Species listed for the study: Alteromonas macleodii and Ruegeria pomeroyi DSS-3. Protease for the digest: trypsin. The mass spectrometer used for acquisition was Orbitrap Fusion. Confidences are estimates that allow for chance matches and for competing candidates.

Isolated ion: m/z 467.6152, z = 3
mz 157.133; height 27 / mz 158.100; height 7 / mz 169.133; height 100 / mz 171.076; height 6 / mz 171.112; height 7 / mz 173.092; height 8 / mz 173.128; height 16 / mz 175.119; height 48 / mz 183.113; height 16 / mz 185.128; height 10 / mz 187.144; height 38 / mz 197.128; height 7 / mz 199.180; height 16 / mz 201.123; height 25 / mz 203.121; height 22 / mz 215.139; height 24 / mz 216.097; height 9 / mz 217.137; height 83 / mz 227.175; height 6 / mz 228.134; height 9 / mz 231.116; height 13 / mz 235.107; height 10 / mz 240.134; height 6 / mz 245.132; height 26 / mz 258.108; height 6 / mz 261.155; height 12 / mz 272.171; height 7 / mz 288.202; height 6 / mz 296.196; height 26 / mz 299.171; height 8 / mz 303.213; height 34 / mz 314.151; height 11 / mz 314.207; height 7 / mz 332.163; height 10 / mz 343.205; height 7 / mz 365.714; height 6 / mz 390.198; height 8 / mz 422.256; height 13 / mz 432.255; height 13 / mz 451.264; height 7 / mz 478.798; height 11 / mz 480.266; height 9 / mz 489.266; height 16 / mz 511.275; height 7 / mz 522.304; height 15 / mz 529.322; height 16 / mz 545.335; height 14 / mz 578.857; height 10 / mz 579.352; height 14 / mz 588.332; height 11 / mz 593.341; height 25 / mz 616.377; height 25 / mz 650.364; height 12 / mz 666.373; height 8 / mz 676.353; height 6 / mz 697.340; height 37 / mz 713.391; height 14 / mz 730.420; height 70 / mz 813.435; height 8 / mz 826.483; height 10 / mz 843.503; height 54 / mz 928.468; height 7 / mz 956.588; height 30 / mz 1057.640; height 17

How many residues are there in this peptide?
Residue count: 12.

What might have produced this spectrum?
IMVTLLNALEKR, very high

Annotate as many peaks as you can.
173.128 → internal VT-CO
175.119 → y1
183.113 → internal VT-H2O
187.144 → internal TL-CO
197.128 → internal TL-H2O
199.180 → internal LL-CO
201.123 → internal VT
203.121 → internal MV-CO
215.139 → internal TL
217.137 → a2
227.175 → internal LL
228.134 → internal LN
231.116 → internal MV
245.132 → b2
296.196 → internal VTL-H2O
299.171 → internal LNA
303.213 → y2
314.151 → internal MVT-H2O
314.207 → internal VTL
332.163 → internal MVT
365.714 → y6^2
422.256 → y7^2
432.255 → y3
478.798 → y8^2
529.322 → y9^2
545.335 → y4
578.857 → y10^2
616.377 → y5
713.391 → y6-NH3
730.420 → y6
826.483 → y7-NH3
843.503 → y7
956.588 → y8
1057.640 → y9
Apparently also in the isolation window: ALSGAADFSVHAPR [z=3] - b2 185.128, y2 272.171, y4 480.266, y6 666.373, y7 813.435, y8 928.468